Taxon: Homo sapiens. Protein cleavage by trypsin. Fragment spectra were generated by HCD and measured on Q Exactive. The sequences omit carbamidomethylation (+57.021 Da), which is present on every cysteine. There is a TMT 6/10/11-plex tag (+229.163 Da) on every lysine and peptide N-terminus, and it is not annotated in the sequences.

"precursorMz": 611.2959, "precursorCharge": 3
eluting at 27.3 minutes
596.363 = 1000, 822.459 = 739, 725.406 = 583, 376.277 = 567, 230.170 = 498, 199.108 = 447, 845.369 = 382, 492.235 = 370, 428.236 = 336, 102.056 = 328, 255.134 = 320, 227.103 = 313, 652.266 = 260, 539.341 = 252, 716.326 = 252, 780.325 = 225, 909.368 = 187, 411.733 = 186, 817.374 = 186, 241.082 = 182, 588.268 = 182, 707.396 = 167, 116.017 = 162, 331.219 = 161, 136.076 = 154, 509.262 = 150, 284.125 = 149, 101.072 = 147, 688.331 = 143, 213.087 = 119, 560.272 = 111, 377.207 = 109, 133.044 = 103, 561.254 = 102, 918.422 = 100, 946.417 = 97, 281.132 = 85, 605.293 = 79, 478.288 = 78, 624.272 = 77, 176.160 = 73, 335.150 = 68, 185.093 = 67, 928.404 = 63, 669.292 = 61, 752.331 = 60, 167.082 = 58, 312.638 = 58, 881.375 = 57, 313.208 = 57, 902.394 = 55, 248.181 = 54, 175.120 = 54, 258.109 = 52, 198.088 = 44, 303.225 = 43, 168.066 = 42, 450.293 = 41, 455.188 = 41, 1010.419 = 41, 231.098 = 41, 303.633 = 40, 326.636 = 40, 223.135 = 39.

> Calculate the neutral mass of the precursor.
Result 1830.866 Da; calc: (m/z − 1.00728) × 3.

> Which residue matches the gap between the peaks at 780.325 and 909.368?
A gap of 129.043 fits glutamate (E), residue mass 129.043.

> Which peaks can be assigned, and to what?
376.28,y1 +K
539.34,y2 +Y
596.36,y3 +G
725.41,y4 +E
822.46,y5 +P
411.73,y5^2+
377.21,b1 +M(+15.99)
492.24,b2 +D
652.27,b3 +C
780.33,b4 +Q
909.37,b5 +E
1010.42,b6 +T
707.40,y4-H2O
428.24,b2-CH4SO
588.27,b3-CH4SO
716.33,b4-CH4SO
845.37,b5-CH4SO
946.42,b6-CH4SO
624.27,a3
752.33,a4
881.38,a5
605.29,prec-H2O^3+
199.11,int(TP)
213.09,int(ET-H2O)
227.10,int(PE)
231.10,int(ET)
258.11,int(QE)
284.13,int(PEG)
101.07,imm Q
102.06,imm E
133.04,imm C(cam)
136.08,imm Y
230.17,cleaved tag

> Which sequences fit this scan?
M(+15.99)DCQETPEGYK
Posterior probability: 0.90